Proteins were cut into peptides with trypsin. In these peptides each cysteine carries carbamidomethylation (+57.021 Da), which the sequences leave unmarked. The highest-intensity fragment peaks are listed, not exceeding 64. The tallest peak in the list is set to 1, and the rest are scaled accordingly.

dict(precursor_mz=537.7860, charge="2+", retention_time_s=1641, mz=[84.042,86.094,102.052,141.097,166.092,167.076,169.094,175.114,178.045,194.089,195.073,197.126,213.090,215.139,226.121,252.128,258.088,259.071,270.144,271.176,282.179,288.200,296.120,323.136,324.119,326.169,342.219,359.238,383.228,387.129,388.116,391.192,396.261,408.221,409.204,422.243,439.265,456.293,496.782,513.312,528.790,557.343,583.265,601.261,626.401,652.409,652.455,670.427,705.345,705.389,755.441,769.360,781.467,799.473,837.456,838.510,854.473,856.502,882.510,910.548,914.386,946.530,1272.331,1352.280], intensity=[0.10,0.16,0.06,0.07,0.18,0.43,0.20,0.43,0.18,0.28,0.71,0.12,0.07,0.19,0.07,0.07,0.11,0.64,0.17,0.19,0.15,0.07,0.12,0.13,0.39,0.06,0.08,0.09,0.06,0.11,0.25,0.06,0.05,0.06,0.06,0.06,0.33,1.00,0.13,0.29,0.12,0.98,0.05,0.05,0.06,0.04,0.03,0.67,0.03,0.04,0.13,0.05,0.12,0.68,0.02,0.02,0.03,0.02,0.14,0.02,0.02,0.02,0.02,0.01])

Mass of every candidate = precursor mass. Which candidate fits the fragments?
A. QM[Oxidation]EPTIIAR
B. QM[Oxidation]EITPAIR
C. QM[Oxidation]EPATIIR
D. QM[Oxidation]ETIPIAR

B
Matching b and y ions: 5 for A, 8 for B, 5 for C and 6 for D.

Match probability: 0.99
Assignments: 84.04: immonium E-H2O; 86.09: immonium L/I; 169.09: int. PA; 175.11: y1; 197.13: int. IT-H2O; 215.14: int. IT; 258.09: b2-H2O; 259.07: b2-NH3; 270.14: int. TPA; 271.18: y2-NH3; 282.18: int. PAI; 288.20: y2; 342.22: y3-NH3; 359.24: y3; 383.23: int. ITPA; 387.13: b3-H2O; 388.12: b3-NH3; 439.27: y4-NH3; 456.29: y4; 528.79: prec-H2O²⁺; 557.34: y5; 601.26: b5-H2O; 652.41: y6-H2O; 670.43: y6; 769.36: b7-H2O; 781.47: y7-H2O; 799.47: y7; 882.51: y8-CH4SO; 946.53: y8